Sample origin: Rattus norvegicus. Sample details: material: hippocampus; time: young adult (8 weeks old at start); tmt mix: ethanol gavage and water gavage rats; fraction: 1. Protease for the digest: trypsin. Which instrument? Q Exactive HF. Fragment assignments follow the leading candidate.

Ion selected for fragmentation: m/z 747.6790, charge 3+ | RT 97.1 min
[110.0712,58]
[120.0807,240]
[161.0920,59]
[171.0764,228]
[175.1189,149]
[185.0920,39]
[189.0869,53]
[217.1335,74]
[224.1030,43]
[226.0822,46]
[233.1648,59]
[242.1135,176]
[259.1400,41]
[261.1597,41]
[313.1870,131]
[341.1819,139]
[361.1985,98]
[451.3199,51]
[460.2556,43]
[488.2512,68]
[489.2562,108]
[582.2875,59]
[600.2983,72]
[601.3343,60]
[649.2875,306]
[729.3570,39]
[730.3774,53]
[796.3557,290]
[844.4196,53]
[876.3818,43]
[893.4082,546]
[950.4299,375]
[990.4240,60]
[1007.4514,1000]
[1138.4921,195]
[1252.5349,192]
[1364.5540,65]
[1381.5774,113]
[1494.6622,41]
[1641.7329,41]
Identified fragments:
- 175.1189: y1+
- 361.1985: y2+
- 489.2562: y3+
- 649.2875: y4+
- 796.3557: y5+
- 893.4082: y6+
- 950.4299: y7+
- 1007.4514: y8+
- 1138.4921: y9+
- 1252.5349: y10+
- 1381.5774: y11+
- 1494.6622: y12+
- 1641.7329: y13+
- 189.0869: b2+
- 600.2983: b7+
- 876.3818: y6-NH3+
- 990.4240: y8-NH3+
- 1364.5540: y11-NH3+
- 171.0764: b2-H2O+
- 242.1135: b3-H2O+
- 582.2875: b7-H2O+
- 729.3570: b8-H2O+
- 161.0920: a2+
- 185.0920: internal PS
- 233.1648: internal FL-CO
- 261.1597: internal FL
- 341.1819: internal PSGV
- 488.2512: internal PSGVF
- 601.3343: internal PSGVFL
- 120.0807: F immonium
Sequences that fit:
* TSAPSGVFLENMGGPFC[+57.0215]QWR (99%)
PTMs: carbamidomethylation on C17; Molecular formula: C99H145N27O29S2; Calculated monoisotopic mass: 2240.0143 Da; Matched intensity: 89%; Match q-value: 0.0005; Protein's organism: Rattus norvegicus; Measured neutral mass: 2240.015 Da